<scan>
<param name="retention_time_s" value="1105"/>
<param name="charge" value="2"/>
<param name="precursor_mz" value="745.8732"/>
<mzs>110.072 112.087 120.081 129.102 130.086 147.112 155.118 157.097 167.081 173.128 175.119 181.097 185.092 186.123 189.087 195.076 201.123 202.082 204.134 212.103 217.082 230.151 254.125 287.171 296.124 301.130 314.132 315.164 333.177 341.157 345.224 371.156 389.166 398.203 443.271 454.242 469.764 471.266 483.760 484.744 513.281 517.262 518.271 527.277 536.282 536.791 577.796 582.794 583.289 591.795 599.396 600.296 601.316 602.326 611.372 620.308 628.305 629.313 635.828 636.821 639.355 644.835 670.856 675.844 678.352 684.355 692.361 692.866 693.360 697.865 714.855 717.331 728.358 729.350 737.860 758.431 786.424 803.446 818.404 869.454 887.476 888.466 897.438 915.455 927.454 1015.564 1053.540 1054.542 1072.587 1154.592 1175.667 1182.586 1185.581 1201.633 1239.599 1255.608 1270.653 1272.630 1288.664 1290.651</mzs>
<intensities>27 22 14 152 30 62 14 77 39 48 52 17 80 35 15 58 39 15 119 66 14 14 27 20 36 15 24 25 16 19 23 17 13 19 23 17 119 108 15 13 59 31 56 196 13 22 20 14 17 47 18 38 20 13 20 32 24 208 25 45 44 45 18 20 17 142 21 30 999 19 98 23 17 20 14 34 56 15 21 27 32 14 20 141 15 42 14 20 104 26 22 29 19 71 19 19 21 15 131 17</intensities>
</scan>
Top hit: LSNRPAFM(cam)PSEGK [low]; ISNRPAFM(cam)PSEGK [very low]
Neutral mass: 1489.732 Da
Annotated peaks for the first candidate:
* 112.087 = Imm-R-NH3
* 120.081 = Imm-F
* 129.102 = y1-H2O
* 130.086 = y1-NH3
* 147.112 = y1
* 173.128 = a2
* 186.123 = y2-H2O
* 201.123 = b2
* 204.134 = y2
* 287.171 = a3
* 315.164 = b3
* 333.177 = y3
* 443.271 = a4
* 454.242 = b4-NH3
* 471.266 = b4
* 517.262 = y5
* 639.355 = b6
* 758.431 = a7
* 786.424 = b7
* 1053.540 = b9-H2O
* 1272.630 = y11-H2O

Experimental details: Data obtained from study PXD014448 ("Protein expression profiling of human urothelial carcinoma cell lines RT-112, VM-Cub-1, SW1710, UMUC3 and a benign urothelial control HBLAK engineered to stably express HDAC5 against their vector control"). The material is from Homo sapiens. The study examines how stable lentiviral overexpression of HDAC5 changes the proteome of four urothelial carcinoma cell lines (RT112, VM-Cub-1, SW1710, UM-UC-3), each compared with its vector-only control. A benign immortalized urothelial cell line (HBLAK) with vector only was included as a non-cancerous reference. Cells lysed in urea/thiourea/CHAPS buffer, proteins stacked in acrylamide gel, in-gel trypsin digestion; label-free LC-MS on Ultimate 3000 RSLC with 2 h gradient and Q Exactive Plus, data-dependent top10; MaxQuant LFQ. Conditions of this sample: strain: HBLAK; material: cultured cells; genotype: empty vector control; health: benign urothelial; medium: CnT-Prime epithelial culture medium. Cleaved with trypsin. The technique used to fragment the peptides was HCD.